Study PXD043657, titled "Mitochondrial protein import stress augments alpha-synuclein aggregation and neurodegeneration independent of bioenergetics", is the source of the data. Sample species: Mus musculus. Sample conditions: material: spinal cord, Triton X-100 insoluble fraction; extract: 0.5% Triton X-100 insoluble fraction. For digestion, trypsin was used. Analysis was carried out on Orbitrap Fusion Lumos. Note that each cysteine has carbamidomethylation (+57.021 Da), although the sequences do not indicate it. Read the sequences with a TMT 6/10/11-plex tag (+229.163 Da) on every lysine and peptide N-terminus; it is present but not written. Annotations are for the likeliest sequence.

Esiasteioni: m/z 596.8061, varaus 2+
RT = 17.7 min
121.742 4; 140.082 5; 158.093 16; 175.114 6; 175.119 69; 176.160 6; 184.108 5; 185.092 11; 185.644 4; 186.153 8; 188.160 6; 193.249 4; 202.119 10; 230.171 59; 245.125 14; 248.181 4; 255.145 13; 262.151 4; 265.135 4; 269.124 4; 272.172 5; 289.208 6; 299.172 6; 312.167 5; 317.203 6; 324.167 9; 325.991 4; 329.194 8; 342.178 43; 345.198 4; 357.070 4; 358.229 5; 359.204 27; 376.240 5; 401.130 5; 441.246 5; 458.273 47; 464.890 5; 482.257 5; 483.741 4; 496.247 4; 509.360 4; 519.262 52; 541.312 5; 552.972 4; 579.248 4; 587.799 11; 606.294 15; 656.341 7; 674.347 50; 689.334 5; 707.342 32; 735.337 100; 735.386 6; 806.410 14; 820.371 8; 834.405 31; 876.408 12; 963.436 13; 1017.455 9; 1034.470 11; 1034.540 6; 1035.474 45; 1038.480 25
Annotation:
mz,ion
158.09,y1-NH3
175.12,y1
185.09,internal PS
230.17,cleaved tag
245.13,y2-NH3
262.15,y2
289.21,a1
317.20,b1
342.18,y3-NH3
359.20,y3
376.24,a2
441.25,y4-NH3
458.27,y4
519.26,b3
587.80,precursor-H2O++
606.29,b4
656.34,y6-H2O
674.35,y6
707.34,a5
735.34,b5
806.41,a6
834.41,b6
876.41,y8
Top hit: SSDSEVPSR (prob. 0.99)
PTMs: only the fixed ones; Molecular formula: C45[13C]4H82N13[15N]O20; Precursor mass error: +3.5 ppm; Intensity explained: 68%; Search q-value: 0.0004; Protein match: Clusterin (Clu, Q06890); Location: 392-400; Cleavage: one end was not made by the enzyme